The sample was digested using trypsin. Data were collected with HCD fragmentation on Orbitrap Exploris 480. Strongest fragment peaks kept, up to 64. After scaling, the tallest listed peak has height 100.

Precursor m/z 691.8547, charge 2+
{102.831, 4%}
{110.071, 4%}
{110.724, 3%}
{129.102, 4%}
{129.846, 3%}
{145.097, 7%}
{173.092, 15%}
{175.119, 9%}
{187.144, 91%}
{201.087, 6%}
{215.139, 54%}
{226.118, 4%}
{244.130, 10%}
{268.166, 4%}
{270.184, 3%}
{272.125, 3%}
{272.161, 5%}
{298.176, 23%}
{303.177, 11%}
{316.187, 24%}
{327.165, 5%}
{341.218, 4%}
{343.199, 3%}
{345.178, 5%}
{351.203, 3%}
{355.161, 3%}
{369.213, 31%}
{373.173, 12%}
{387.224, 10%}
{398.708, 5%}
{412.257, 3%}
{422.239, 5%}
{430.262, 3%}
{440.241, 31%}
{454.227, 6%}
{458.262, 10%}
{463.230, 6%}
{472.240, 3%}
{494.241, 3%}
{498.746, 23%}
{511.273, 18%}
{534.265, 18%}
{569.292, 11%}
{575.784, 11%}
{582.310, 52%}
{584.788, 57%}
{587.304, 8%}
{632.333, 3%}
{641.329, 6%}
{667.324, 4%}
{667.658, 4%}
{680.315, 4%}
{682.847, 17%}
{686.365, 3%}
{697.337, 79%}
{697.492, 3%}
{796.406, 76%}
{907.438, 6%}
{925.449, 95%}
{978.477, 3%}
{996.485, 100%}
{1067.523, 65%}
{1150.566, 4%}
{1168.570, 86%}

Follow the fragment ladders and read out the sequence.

The precursor, m/z 691.8547 with charge state 2+, has neutral mass 1381.695 Da.

From a start of water plus a proton (19.018), the y ions read from the C-terminal end:
y1 175.119: +156.101 = R
y2 303.177: +128.058 = Q
y4 511.273: +208.096 = maybe A + H; order not shown
y5 582.310: +71.037 = A
y6 697.337: +115.027 = D
y7 796.406: +99.069 = V
y8 925.449: +129.043 = E
y9 996.485: +71.036 = A
y10 1067.523: +71.038 = A
y11 1168.570: +101.047 = T
From the end of the y ladder to the whole peptide (MH+): 214.13 = maybe L/I + T; order not shown

The b ladder begins at 1.007 (a proton) and is read from the N-terminus:
b2 215.139: +214.132 = maybe L/I + T; order not shown
b3 316.187: +101.048 = T
b4 387.224: +71.037 = A
b5 458.262: +71.038 = A
b6 587.304: +129.042 = E
b7 686.365: +99.061 = V

Partial sequence: <214.132>TAAEVDA<208.096>QR.

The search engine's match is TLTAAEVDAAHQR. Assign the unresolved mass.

- TL: calculated 214.132, observed 214.132
- AH: calculated 208.096, observed 208.096
The peptide's calculated mass is 1381.695 Da.

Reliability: 0.99
Interpreted peaks:
996.49  y9
925.45  y8
187.14  a2
1168.57  y11
697.34  y6
796.41  y7
1067.52  y10
584.79  y11^2+
215.14  b2
582.31  y5
369.21  b4-18
316.19  b3
498.75  y9^2+
298.18  b3-18
534.27  y10^2+
511.27  y4
682.85  parent-18^2+
173.09  TA internal
373.17  TAAE internal
303.18  y2
569.29  b6-18
575.78  y11-18^2+
244.13  TAA internal
387.22  b4
458.26  b5
175.12  y1
587.30  b6
145.10  TA-28 internal
463.23  y8^2+
641.33  y12^2+
201.09  AE internal
907.44  y8-18
454.23  y8-18^2+
398.71  y7^2+
1150.57  y11-18
680.32  y6-17
226.12  TAA-18 internal
110.07  imm. H
272.13  AAE internal
686.37  b7
978.48  y9-18